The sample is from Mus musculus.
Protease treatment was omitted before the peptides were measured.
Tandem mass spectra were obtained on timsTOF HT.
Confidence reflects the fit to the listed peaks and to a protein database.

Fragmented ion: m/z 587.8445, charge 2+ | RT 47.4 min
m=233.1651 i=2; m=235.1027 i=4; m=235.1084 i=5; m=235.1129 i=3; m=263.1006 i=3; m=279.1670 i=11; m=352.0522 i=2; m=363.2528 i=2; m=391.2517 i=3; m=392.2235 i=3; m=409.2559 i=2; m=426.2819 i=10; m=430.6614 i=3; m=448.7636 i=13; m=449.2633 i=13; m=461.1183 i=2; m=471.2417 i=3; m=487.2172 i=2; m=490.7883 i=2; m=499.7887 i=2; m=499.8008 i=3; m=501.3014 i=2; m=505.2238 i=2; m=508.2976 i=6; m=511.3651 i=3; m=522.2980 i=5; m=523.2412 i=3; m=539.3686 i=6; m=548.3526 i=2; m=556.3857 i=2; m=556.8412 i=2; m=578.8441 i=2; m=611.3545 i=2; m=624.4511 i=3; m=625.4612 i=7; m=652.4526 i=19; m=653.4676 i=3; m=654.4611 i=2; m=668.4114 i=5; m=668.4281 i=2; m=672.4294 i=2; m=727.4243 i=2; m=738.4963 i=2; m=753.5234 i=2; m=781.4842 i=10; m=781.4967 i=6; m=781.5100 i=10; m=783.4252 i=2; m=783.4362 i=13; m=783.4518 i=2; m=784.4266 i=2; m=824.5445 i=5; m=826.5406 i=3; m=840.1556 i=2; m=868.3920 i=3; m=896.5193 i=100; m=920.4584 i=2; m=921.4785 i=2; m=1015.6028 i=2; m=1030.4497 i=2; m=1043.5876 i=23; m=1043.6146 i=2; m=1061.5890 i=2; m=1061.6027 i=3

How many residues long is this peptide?
10 residues in total.

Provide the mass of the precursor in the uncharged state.
M = (m/z − 1.00728) × 2 = 1173.674 Da.

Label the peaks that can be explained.
896.5193 → b8
1043.5876 → b9
652.4526 → b6
449.2633 → b8++ isotope
448.7636 → b8++
279.1670 → y2
426.2819 → b4
781.4967 → b7
539.3686 → b5
522.2980 → b9++
235.1084 → DF-CO internal
263.1006 → DF internal
1061.6027 → y9
523.2412 → y4
391.2517 → b7++
409.2559 → b4-NH3
505.2238 → y4-H2O
578.8441 → precursor-H2O++

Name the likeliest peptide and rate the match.
IGVRLIEDFL
How sure: high

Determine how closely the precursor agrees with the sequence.
By calculation the m/z is 587.8452, which means an error of -1.1 ppm.

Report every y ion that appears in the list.
y2, y4 and y9.

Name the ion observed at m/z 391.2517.
It is b7++ at m/z 391.2517: the first 7 residues (IGVRLIE), charge 2+.